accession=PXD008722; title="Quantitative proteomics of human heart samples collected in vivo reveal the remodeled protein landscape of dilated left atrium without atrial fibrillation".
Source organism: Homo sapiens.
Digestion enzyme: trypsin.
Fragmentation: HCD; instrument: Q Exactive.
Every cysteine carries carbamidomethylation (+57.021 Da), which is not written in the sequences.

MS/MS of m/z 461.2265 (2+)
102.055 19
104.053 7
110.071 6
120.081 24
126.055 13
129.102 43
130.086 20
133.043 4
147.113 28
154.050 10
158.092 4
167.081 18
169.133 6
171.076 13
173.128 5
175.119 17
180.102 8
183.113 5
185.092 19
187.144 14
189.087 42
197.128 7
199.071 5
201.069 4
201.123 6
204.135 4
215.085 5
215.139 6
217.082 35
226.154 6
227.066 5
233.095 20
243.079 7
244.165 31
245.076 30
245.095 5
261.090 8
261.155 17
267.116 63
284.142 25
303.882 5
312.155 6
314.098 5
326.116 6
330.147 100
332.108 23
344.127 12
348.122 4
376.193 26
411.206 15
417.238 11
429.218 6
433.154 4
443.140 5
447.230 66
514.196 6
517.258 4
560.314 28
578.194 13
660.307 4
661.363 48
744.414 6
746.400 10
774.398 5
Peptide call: EMTLASNR
P(correct): 99%
Formula: C36H64N12O14S; Monoisotopic mass: 920.4386 Da; Precursor error: -0.1 ppm; Explained intensity: 27%; From protein: Vacuolar protein sorting-associated protein 37B (VPS37B, Q9H9H4); Residues: 46-53; Measured neutral mass: 920.438 Da; Order not shown by the fragments: E1-M2, S6-N7
Labelled peaks:
mz,ion
175.12,y(1) +R
376.19,y(3) +SN
447.23,y(4) +A
560.31,y(5) +L
661.36,y(6) +T
261.09,b(2) +EM
158.09,y(1)-NH3
429.22,y(4)-H2O
774.40,y(7)-H2O
243.08,b(2)-H2O
344.13,b(3)-H2O
102.06,a(1)
233.10,a(2)
104.05,immonium M